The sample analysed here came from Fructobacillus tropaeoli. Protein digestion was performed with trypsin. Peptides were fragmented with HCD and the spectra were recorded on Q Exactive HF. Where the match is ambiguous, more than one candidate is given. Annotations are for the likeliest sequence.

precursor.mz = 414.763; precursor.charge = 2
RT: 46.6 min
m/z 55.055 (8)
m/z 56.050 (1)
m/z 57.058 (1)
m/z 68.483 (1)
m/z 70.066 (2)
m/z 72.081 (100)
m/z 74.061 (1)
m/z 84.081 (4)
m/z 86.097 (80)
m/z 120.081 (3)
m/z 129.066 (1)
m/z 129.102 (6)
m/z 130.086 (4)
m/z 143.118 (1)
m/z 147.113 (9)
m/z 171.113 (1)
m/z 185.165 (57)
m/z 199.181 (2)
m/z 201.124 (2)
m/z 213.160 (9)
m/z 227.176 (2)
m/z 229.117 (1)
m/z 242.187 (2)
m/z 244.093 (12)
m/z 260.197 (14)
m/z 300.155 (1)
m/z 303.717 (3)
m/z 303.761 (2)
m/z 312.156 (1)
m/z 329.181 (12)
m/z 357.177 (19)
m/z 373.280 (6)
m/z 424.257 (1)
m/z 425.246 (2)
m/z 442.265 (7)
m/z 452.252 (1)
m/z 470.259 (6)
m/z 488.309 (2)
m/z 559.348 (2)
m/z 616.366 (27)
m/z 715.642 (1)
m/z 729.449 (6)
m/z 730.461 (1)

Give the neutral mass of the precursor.
With 1.00728 as the proton mass, (m/z − 1.00728) × 2 = 827.511 Da.

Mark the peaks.
y1 +K 147.11
y2 +L 260.20
y3 +I 373.28
y4 +D 488.31
y5 +A 559.35
y6 +G 616.37
y7 +L 729.45
b2 +VL 213.16
y1-H2O 129.10
y1-NH3 130.09
a2 185.17
a3 242.19
GA internal 129.07
LG-CO internal 143.12
LG internal 171.11
IL-CO internal 199.18
DI-CO internal 201.12
IL internal 227.18
DI internal 229.12
GAD internal 244.09
ADI internal 300.16
LGAD internal 357.18
imm V 72.08
imm K-NH3 84.08
imm L/I 86.10

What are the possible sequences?
VLGADILK
Match confidence: confident, 99%

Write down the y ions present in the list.
y1, y2, y3, y4, y5, y6 and y7.

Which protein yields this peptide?
Xanthine phosphoribosyltransferase (xpt, A0A3F3H3H0), residues 14 to 21.